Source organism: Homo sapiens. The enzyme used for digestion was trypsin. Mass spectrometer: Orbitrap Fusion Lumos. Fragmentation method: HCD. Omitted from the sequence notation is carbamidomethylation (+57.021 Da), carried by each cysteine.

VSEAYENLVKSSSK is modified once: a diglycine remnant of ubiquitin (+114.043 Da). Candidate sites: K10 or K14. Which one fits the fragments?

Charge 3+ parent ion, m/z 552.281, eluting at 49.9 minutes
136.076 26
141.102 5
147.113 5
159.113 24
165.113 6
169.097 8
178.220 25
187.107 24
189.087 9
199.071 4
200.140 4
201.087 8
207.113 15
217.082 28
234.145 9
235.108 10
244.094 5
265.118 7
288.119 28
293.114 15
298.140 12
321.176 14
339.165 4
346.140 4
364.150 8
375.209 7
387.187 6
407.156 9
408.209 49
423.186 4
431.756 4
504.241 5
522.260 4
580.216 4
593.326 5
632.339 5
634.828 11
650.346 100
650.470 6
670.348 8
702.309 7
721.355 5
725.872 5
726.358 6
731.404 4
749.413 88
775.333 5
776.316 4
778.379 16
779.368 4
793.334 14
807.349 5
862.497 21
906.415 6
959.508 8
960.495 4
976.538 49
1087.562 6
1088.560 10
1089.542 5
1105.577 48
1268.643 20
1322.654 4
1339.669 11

The site is K10: VSEAYENLVK(gg)SSSK. Fits K10, not K14: y2 at 234.145, y3 at 321.176 and y4 at 408.209.

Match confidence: very high, 99%
Fragment matches: imm. Y (136.08) | y1 (147.11) | a2 (159.11) | b2-H2O (169.10) | b2 (187.11) | internal-SE-CO (189.09) | internal-SE-H2O (199.07) | internal-EA (201.09) | internal-AY-CO (207.11) | internal-SE (217.08) | y2 (234.15) | internal-AY (235.11) | internal-EN (244.09) | internal-YE-CO (265.12) | internal-SEA (288.12) | internal-YE (293.11) | b3-H2O (298.14) | y3 (321.18) | internal-EAY-H2O (346.14) | internal-EAY (364.15) | y6^2 (375.21) | b4 (387.19) | internal-YEN (407.16) | y4 (408.21) | y7^2 (431.76) | internal-K(gg)SSS (504.24) | y5-H2O (632.34) | y10^2 (634.83) | y5 (650.35) | y11^2 (670.35) | y12-NH3^2 (726.36) | y6-H2O (731.40) | y6 (749.41) | b7-H2O (775.33) | b7-NH3 (776.32) | y13^2 (778.38) | b7 (793.33) | y7 (862.50) | b8 (906.42) | y8-NH3 (959.51) | y8 (976.54) | y9-H2O (1087.56) | y9-NH3 (1088.56) | y9 (1105.58) | y10 (1268.64) | y11-NH3 (1322.65) | y11 (1339.67)